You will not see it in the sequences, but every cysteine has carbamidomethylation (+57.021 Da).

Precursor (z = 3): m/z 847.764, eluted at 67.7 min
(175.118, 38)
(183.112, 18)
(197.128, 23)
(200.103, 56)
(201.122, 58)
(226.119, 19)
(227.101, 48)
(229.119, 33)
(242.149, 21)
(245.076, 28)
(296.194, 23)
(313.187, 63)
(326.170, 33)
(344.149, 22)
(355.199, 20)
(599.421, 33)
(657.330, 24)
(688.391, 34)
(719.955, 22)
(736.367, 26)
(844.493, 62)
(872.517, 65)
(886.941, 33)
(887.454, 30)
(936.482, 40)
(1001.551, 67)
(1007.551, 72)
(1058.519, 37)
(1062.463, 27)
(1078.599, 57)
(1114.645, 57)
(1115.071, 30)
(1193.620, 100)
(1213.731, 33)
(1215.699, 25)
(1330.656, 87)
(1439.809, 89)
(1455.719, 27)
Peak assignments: 1193.62 [y11] | 1330.66 [y12] | 1007.55 [y9] | 313.19 [b3] | 844.49 [y8] | 201.12 [internal ID-CO] | 1078.60 [y10] | 200.10 [b2] | 936.48 [y17++] | 175.12 [y1] | 1058.52 [y19++] | 688.39 [y6] | 229.12 [internal ID] | 886.94 [y16++] | 1115.07 [y20++] | 245.08 [internal DE] | 657.33 [y12-NH3++]
Rank 1: QALIDEVAEEIHDAYGVETLAVR [99%]
Theoretical neutral mass: 2540.2758 Da
Source protein: Oxidoreductase, short chain dehydrogenase/reductase family protein (HMP0721_1453, E6MHG8)
Residues: 43-65
Organism: Pseudoramibacter alactolyticus
Stretches of unproven order: Q1-A2, D5-E6, A8-I11, G16-V17, E18-V22

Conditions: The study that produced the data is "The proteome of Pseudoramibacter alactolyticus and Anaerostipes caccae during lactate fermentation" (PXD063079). The study's record names Anaerostipes caccae and Pseudoramibacter alactolyticus. The proteins had been digested by trypsin. Which instrument and fragmentation? Q Exactive and HCD.